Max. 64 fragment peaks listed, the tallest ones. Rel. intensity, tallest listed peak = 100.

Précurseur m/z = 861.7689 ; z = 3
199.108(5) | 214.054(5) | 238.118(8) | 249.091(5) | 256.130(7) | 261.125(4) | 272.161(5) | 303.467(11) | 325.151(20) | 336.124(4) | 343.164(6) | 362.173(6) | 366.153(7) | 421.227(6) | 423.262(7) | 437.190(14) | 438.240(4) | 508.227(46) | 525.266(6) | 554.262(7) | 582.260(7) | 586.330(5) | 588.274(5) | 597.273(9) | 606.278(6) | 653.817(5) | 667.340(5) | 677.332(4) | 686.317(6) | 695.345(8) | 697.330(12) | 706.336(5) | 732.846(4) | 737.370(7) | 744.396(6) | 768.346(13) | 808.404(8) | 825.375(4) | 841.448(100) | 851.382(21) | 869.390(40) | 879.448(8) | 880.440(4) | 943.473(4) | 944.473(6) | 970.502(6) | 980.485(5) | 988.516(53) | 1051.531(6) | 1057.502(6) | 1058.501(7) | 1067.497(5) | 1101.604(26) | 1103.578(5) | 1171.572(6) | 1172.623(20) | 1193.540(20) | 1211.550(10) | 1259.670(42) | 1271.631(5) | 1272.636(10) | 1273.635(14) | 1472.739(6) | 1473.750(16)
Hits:
  NNHAAPYTPTGSISALFPGTYYLK (prob. 99%)
PTMs: none
Mass error: +1.7 ppm
Share of listed intensity explained: 70%
Bond coverage: 15 of 23
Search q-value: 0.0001
Protein: Hydroxymethylglutaryl-CoA synthase (Hmgs, Q7K4Q9)
Taxon: Drosophila melanogaster
Precursor neutral mass: 2582.285 Da
Interpreted peaks:
internal TP 199.11
internal PTG-18 238.12
internal PTG 256.13
internal PY 261.13
internal ISA 272.16
internal PTGS 343.16
internal PYT 362.17
b3 366.15
y7^2 421.23
y3 423.26
b4 437.19
b5 508.23
internal PGTYY 582.26
y4 586.33
b12-18^2 597.27
b12^2 606.28
b13-18^2 653.82
internal PGTYYL 695.35
b14-18^2 697.33
b14^2 706.34
b15-18^2 732.85
y6 744.40
b7 768.35
y7 841.45
b8-18 851.38
b8 869.39
y8-18 970.50
y8 988.52
b10 1067.50
y9 1101.60
b12-18 1193.54
b12 1211.55
y11 1259.67

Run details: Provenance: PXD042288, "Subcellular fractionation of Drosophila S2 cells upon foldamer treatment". The material is from Drosophila melanogaster. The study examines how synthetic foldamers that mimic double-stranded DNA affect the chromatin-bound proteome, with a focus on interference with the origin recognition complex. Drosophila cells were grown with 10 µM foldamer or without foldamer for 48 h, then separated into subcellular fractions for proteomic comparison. Protease for the digest: trypsin. The spectra come from Q Exactive HF, and fragmentation was by HCD.